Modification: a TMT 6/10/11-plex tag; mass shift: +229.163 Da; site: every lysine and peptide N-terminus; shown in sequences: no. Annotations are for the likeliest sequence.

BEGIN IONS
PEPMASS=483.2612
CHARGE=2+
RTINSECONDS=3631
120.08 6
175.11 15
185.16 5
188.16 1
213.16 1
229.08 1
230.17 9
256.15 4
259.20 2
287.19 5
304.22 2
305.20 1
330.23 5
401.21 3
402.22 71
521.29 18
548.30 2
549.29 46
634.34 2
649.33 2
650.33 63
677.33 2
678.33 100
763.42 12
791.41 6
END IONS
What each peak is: 175.11 = y2 +VG | 287.19 = b1 +G | 402.22 = b2 +D | 549.29 = b3 +F | 678.33 = b4 +E | 791.41 = b5 +L | 259.20 = a1 | 521.29 = a3 | 650.33 = a4 | 763.42 = a5 | 185.16 = int(LV-CO) | 213.16 = int(LV) | 120.08 = F immonium | 230.17 = cleaved tag
Peptide matches: {"GDFELVG": "probable"}
Modifications: only the fixed ones | Elemental formula: C41[13C]4H69N8[15N]O14 | Precursor error: +1.0 ppm | Explained intensity: 93% | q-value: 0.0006 | Specificity: one end was not made by the enzyme

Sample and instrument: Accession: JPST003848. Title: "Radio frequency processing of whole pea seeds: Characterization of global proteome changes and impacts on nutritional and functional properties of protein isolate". The sample was sourced from Lathyrus oleraceus subsp. oleraceus. Experimental condition: material: seed protein isolate. Digestion enzyme: trypsin. Mass spectrometer Q Exactive, fragmentation HCD.